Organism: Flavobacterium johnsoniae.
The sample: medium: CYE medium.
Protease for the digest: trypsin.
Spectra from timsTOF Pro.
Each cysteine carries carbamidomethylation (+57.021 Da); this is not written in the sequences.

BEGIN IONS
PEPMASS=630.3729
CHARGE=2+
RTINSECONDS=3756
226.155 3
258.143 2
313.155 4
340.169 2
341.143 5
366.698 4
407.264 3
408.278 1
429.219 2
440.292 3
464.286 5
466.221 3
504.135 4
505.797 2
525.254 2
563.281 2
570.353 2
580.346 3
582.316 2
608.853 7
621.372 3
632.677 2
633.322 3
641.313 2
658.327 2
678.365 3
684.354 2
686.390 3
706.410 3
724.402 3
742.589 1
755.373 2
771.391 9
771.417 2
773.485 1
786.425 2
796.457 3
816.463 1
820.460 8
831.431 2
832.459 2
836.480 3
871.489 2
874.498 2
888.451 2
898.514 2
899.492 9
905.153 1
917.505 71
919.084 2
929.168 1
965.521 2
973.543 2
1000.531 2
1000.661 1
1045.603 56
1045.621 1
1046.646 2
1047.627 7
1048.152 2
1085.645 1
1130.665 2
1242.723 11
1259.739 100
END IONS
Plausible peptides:
  TLKPNEIGFLK [confident, 99%]
Chemical formula: C59H98N14O16
Error: +2.2 ppm
Intensity explained: 67%
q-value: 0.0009
Protein: Peptidase family M1 (SAMN05444388_101750, A0A1M5H924)
Residues: 125-135
Species: Flavobacterium johnsoniae
Neutral mass: 1258.731 Da
Specificity: one end was not made by the enzyme
Residues whose order the peaks leave open: T1-L2, E6-I7, L10-K11
Peaks accounted for: 407.26 y3, 464.29 y4, 706.41 y6, 820.46 y7, 917.51 y8, 1045.60 y9, 440.29 b4, 796.46 b7, 1000.53 b9, 899.49 y8-H2O, 621.37 precursor-H2O++, 1259.74 precursor, 226.16 internal KP, 341.14 internal PNE